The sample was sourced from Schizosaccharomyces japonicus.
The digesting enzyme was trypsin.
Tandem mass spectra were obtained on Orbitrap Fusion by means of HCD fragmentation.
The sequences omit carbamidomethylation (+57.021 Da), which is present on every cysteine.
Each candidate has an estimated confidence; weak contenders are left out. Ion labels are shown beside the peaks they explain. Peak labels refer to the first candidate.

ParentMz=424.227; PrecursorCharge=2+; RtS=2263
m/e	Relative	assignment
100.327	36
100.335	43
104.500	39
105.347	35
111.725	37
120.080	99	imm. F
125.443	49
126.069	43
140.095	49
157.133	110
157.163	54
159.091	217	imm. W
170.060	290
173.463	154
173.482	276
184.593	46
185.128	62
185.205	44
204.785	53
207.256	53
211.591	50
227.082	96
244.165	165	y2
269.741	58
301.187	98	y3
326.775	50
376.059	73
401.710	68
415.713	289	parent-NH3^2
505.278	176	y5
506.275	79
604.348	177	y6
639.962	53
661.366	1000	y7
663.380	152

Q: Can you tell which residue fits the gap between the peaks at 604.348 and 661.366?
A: gap=57.018; residue=glycine (G); residue mass=57.021

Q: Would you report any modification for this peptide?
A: Nope.

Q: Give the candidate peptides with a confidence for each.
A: WGVGFGPK, near certain, 99%

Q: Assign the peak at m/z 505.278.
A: m/z 505.278 is assigned as y5, that is, the last 5 residues (GFGPK), charge 1+.

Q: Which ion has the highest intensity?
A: The signal at m/z 661.366 corresponds to y7, namely the last 7 residues (GVGFGPK), charge 1+.

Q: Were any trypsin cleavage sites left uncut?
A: Count: 0.

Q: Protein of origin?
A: RNA-binding protein Seb1 (seb1, B6K865), residues 504 to 511.